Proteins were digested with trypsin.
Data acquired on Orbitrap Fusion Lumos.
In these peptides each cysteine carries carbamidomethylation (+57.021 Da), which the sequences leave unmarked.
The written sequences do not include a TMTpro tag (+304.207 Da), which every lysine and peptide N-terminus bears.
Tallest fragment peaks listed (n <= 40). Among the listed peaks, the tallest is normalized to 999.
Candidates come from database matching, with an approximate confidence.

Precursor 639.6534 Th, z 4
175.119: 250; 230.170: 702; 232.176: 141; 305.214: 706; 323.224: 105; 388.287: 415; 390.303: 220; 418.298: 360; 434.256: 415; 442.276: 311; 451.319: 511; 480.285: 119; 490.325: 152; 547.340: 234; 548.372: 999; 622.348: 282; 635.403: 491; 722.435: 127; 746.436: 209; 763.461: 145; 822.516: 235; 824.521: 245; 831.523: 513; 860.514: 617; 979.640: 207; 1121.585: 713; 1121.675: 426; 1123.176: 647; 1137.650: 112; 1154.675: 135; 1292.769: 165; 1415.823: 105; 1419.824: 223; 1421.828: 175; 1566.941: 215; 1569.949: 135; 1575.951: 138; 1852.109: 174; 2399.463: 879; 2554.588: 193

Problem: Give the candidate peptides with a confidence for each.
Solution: EIKPSEKPVSPK
Estimated probability: 0.99

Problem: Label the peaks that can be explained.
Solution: y2 = 548.372, tag ion = 305.214, y5 = 831.523, y1 = 451.319, y3 = 635.403, b1 = 434.256, b2 = 547.340, int. KPSE = 746.436, b3 = 979.640, b6 = 1292.769, b3++ = 490.325